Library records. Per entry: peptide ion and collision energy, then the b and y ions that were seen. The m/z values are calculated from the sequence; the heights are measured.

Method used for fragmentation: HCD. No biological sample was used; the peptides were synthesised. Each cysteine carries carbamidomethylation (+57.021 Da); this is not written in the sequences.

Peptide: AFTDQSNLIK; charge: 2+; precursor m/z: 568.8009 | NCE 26
147.11	160 [y1]
219.11	430 [b2]
260.20	70 [y2]
320.16	100 [b3]
351.71	10 [y6^2]
373.28	20 [y3]
409.22	10 [y7^2]
435.19	20 [b4]
459.75	230 [y8^2]
487.32	30 [y4]
533.28	130 [y9^2]
563.25	20 [b5]
574.36	160 [y5]
702.41	190 [y6]
817.44	330 [y7]
877.41	20 [b8]
918.49	1000 [y8]
990.49	20 [b9]
1065.56	20 [y9]

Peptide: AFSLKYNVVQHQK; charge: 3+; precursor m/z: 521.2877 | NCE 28
147.11	20 [y1]
219.11	130 [b2]
275.17	40 [y2]
306.14	30 [b3]
320.18	30 [y5^2]
412.23	50 [y3]
412.72	10 [b7^2]
462.25	10 [b8^2]
540.29	130 [y4]
572.32	120 [y9^2]
628.86	90 [y10^2]
639.36	160 [y5]
672.38	1000 [y11^2]
708.38	10 [b12^2]
738.43	30 [y6]
745.91	140 [y12^2]
824.43	80 [b7]
852.47	40 [y7]
923.50	70 [b8]
1015.53	70 [y8]

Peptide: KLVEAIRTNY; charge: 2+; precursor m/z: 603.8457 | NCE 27
182.08	20 [y1]
242.19	120 [b2]
296.12	10 [y2]
341.25	90 [b3]
470.30	40 [b4]
513.31	70 [b9^2]
541.33	30 [b5]
553.27	80 [y4]
654.42	40 [b6]
666.36	130 [y5]
737.39	230 [y6]
810.52	20 [b7]
866.44	510 [y7]
965.51	1000 [y8]
1078.59	490 [y9]

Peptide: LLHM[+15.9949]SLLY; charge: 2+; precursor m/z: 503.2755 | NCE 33
182.08	1000 [y1]
295.17	130 [y2]
364.23	110 [b3]
511.27	110 [b4]
598.30	400 [b5]
711.39	500 [b6]
824.47	190 [b7]

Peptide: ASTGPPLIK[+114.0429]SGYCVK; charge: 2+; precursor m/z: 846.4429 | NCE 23
147.11	30 [y1]
406.21	60 [y3]
624.34	70 [b7]
626.30	80 [y5]
688.37	1000 [y11^2]
713.33	230 [y6]
716.88	500 [y12^2]
737.42	120 [b8]
767.41	420 [y13^2]
810.92	100 [y14^2]
955.47	300 [y7]
979.56	150 [b9]
1068.55	220 [y8]
1278.69	210 [y10]
1286.67	50 [b12]
1375.74	130 [y11]
1432.76	40 [y12]

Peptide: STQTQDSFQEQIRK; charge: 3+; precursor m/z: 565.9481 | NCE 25
147.11	30 [y1]
189.09	240 [b2]
303.21	30 [y2]
317.15	30 [b3]
337.20	10 [y5^2]
401.23	20 [y6^2]
416.30	20 [y3]
418.19	40 [b4]
474.77	20 [y7^2]
518.28	110 [y8^2]
544.36	30 [y4]
575.80	220 [y9^2]
639.83	250 [y10^2]
673.40	50 [y5]
690.35	1000 [y11^2]
754.38	750 [y12^2]
801.46	50 [y6]
804.90	30 [y13^2]
948.53	10 [y7]
1035.56	20 [y8]
1150.59	30 [y9]

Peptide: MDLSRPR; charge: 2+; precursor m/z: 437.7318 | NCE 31
175.12	130 [y1]
247.07	170 [b2]
258.16	30 [y4^2]
272.17	130 [y2]
314.70	1000 [y5^2]
360.16	20 [b3]
372.21	80 [y6^2]
428.27	10 [y3]
515.30	60 [y4]
603.29	50 [b5]
628.39	50 [y5]
700.34	30 [b6]
743.42	60 [y6]

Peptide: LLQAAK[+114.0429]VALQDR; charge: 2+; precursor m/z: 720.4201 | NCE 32
175.12	220 [y1]
227.18	190 [b2]
290.15	120 [y2]
355.23	330 [b3]
418.20	240 [y3]
426.27	130 [b4]
472.27	70 [y7^2]
497.31	50 [b5]
507.79	50 [y8^2]
531.29	350 [y4]
543.31	60 [y9^2]
602.33	700 [y5]
607.34	90 [y10^2]
663.88	160 [y11^2]
701.39	700 [y6]
739.45	80 [b6]
838.51	50 [b7]
943.53	470 [y7]
1014.57	760 [y8]
1085.61	1000 [y9]
1213.66	340 [y10]

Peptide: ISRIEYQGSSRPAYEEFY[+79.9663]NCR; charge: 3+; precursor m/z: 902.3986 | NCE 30
175.12	220 [y1]
335.15	150 [y2]
357.22	190 [b3]
449.19	80 [y3]
599.35	330 [b5]
639.33	1000 [b11^2]
692.22	110 [y4]
723.38	200 [b13^2]
762.41	90 [b6]
792.82	80 [y11^2]
804.91	170 [b14^2]
839.29	250 [y5]
869.43	550 [b15^2]
879.85	80 [y13^2]
908.36	220 [y14^2]
933.95	510 [b16^2]
968.33	180 [y6]
1007.49	290 [b17^2]
1053.92	330 [y16^2]
1097.38	130 [y7]
1118.44	160 [y17^2]
1129.00	150 [b18^2]
1174.99	170 [y18^2]
1186.02	190 [b19^2]
1428.53	300 [y10]

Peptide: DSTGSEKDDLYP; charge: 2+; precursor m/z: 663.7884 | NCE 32
116.07	1000 [y1]
203.07	20 [b2]
279.13	150 [y2]
448.17	10 [b5]
577.21	20 [b6]
705.30	30 [b7]
820.33	40 [b8]
935.36	190 [b9]
1023.46	10 [y9]
1048.44	230 [b10]
1211.51	80 [b11]